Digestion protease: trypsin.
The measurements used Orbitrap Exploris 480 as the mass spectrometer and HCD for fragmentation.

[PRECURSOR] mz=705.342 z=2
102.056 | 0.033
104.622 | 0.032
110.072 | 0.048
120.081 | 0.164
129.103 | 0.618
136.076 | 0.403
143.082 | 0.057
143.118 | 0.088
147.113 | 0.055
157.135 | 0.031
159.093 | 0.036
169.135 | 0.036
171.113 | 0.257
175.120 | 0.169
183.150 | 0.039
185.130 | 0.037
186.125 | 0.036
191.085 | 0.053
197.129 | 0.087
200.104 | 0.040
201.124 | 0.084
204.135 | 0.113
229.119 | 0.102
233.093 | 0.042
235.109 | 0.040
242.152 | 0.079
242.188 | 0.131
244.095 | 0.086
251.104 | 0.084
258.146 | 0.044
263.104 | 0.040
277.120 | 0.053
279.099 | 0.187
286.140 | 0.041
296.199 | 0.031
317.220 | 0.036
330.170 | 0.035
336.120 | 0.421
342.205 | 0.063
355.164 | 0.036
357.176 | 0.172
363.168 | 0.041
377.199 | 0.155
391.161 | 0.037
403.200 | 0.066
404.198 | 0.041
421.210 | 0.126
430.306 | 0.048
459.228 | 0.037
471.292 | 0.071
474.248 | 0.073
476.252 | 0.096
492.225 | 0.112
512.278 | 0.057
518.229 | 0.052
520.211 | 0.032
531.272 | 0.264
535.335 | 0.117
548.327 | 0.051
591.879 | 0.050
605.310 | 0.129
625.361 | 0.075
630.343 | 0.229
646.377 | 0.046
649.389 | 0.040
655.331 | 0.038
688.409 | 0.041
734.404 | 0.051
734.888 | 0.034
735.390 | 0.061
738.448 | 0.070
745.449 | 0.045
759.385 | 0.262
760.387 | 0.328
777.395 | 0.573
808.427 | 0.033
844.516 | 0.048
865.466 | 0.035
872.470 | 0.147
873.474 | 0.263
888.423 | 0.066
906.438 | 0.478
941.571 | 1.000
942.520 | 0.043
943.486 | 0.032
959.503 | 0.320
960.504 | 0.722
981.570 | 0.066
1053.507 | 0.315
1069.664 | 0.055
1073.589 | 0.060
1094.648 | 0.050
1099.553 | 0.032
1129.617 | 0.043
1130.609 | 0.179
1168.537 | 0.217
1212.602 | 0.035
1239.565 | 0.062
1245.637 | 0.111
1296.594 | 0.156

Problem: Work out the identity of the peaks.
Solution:
ion	m/z
E immonium	102.056
F immonium	120.081
a2+	143.118
b2+	171.113
y1+	175.120
b3+	242.152
int(GAD)	244.095
int(TLD)	330.170
b4+	357.176
y3+	377.199
int(GADF)	391.161
y4+	492.225
y5+	605.310
y7-H2O+	759.385
y7+	777.395
y8-H2O+	888.423
y8+	906.438
y9+	1053.507
y10+	1168.537
y11+	1239.565
y12+	1296.594

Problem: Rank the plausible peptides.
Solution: LGADFEATLDAMR
Confidence: 99%
Could also be: none found
Another precursor seems to contribute: IDLKPVVTDLLGK (2+), giving y1+ 147.113, y2+ 204.135, b2+ 229.119, y3+ 317.220, b3+ 342.205, y4+ 430.306, y6+ 646.377, y7+ 745.449, y8+ 844.516, y9+ 941.571, b9+ 981.570, y10+ 1069.664, b10+ 1094.648